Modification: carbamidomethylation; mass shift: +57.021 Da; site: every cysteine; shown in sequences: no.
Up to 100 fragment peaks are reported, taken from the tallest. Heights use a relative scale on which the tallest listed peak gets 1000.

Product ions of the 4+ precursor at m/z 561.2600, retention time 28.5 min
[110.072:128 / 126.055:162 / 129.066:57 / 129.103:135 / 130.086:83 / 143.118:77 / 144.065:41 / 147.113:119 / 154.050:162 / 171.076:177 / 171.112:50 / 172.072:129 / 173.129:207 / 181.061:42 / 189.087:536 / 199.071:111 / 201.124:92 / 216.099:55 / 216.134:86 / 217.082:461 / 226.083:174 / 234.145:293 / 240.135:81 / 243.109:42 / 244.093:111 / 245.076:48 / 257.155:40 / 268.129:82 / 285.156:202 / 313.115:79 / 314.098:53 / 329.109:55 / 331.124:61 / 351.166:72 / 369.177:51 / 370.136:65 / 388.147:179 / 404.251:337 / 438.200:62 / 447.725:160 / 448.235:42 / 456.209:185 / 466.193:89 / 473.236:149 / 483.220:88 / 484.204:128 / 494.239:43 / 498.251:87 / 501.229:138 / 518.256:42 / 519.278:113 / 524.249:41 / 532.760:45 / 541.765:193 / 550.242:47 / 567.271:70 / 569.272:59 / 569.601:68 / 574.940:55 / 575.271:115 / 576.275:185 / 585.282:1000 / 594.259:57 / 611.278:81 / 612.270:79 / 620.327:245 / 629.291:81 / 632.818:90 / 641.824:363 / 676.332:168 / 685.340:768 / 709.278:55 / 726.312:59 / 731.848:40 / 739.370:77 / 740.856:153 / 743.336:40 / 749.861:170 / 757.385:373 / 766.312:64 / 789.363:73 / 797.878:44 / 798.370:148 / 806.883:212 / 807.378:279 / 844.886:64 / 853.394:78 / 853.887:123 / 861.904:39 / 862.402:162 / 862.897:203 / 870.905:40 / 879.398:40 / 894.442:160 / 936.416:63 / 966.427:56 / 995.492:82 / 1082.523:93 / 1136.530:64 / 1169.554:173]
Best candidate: SENGLQNESLSSTHHTDGLSK picked at isotope +1
Conf.: medium
Not ruled out: SENGLQN(+0.98)ESLSSTHHTDGLSK (very low)
Neutral mass: 2241.011 Da (M+1 peak)
Peak identities for the leading candidate: 147.113 -> y1; 234.145 -> y2; 404.251 -> y4; 519.278 -> y5; 620.327 -> y6; 757.385 -> y7; 894.442 -> y8; 447.725 -> y8++; 995.492 -> y9; 498.251 -> y9++; 1082.523 -> y10; 541.765 -> y10++; 1169.554 -> y11; 585.282 -> y11++; 641.824 -> y12++; 685.340 -> y13++; 749.861 -> y14++; 806.883 -> y15++; 870.905 -> y16++; 217.082 -> b2; 331.124 -> b3; 388.147 -> b4; 501.229 -> b5; 629.291 -> b6; 743.336 -> b7; 129.103 -> y1-H2O; 130.086 -> y1-NH3; 216.134 -> y2-H2O; 739.370 -> y7-H2O; 532.760 -> y10-H2O++; 576.275 -> y11-H2O++; 632.818 -> y12-H2O++; 676.332 -> y13-H2O++; 740.856 -> y14-H2O++; 797.878 -> y15-H2O++; 798.370 -> y15-NH3++; 862.402 -> y16-NH3++; 199.071 -> b2-H2O; 313.115 -> b3-H2O; 314.098 -> b3-NH3; 370.136 -> b4-H2O; 483.220 -> b5-H2O; 484.204 -> b5-NH3; 611.278 -> b6-H2O; 726.312 -> b7-NH3; 189.087 -> a2; 473.236 -> a5; 143.118 -> GL-CO internal; 171.112 -> GL internal; 172.072 -> NG internal; 173.129 -> SL-CO internal; 201.124 -> SL internal; 216.099 -> EN-CO internal; 226.083 -> EN-H2O internal; 243.109 -> QN internal; 244.093 -> EN internal; 285.156 -> NGL internal; 110.072 -> H immonium; 807.378 -> y15++ isotope; 862.897 -> y16-NH3++ isotope

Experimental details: Species of origin: Homo sapiens. Digestion was done with trypsin. The fragments were produced by HCD.